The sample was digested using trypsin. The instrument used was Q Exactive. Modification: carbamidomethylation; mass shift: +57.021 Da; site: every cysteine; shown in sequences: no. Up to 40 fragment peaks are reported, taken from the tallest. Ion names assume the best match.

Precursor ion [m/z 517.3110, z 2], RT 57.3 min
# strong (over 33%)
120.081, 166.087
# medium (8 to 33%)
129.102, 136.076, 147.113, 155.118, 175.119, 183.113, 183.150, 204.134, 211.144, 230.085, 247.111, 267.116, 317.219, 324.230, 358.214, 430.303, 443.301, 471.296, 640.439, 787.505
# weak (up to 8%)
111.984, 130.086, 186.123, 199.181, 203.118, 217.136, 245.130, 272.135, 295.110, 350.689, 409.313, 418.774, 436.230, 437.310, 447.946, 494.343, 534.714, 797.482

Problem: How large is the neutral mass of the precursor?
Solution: Applying (m/z − 1.00728) × 2 yields 1032.607 Da.

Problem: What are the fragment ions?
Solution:
* 147.113 = y1
* 204.134 = y2
* 317.219 = y3
* 430.303 = y4
* 640.439 = y6
* 787.505 = y7
* 247.111 = b2
* 129.102 = y1-H2O
* 130.086 = y1-NH3
* 186.123 = y2-H2O
* 183.113 = b2-CH4SO
* 324.230 = internal PLL
* 358.214 = internal FPL
* 437.310 = internal PLLL
* 471.296 = internal FPLL
* 120.081 = F immonium

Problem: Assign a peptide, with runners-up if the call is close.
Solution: VM(+15.99)FPLLLGK
Confidence: high, 99%